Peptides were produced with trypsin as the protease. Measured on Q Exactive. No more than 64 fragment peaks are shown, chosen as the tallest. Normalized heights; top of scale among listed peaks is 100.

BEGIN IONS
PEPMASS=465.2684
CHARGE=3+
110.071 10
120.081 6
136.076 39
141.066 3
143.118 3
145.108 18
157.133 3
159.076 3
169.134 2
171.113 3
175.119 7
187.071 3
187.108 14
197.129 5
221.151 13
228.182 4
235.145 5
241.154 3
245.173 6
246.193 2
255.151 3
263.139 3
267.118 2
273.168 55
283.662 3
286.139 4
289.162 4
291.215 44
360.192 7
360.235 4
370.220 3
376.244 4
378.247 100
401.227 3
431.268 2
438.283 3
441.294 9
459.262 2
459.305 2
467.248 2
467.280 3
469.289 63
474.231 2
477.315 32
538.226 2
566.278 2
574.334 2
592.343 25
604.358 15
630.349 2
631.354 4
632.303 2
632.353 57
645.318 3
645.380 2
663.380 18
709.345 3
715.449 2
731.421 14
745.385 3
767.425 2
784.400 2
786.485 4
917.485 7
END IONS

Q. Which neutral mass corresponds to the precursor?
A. With 1.00728 as the proton mass, (m/z − 1.00728) × 3 = 1392.783 Da.

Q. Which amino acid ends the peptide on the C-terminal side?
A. Residue: lysine (K).

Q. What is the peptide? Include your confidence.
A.
1. [iTRAQ4plex]-QPVYVADVSK[iTRAQ4plex] [near certain, 99%]

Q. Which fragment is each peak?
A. y1 (291.22), y2 (378.25), y3 (477.32), y4 (592.34), y5 (663.38), b1 (273.17), b2 (370.22), b3 (469.29), b4 (632.35), b5 (731.42), b7 (917.49), y2-H2O (360.24), y3-H2O (459.31), y4-H2O (574.33), a1 (245.17), a3 (441.29), a4 (604.36), parent-H2O+++ (459.26), int VA-CO (143.12), int AD-CO (159.08), int PV-CO (169.13), int VA (171.11), int AD (187.07), int VS (187.11), int PV (197.13), int VY-CO (235.15), int VY (263.14), int VAD (286.14), int PVY (360.19), Y immonium (136.08), whole tag (145.11)

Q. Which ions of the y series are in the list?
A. y1, y2, y3, y4 and y5.

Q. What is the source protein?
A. NADH dehydrogenase [ubiquinone] 1 alpha subcomplex subunit 9, mitochondrial (Ndufa9, Q9DC69), residues 238 to 247.

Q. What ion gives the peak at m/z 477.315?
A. The peak at m/z 477.315 belongs to y3, i.e. the last 3 residues (VSK), charge 1+.

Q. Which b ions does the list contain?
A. b1, b2, b3, b4, b5 and b7.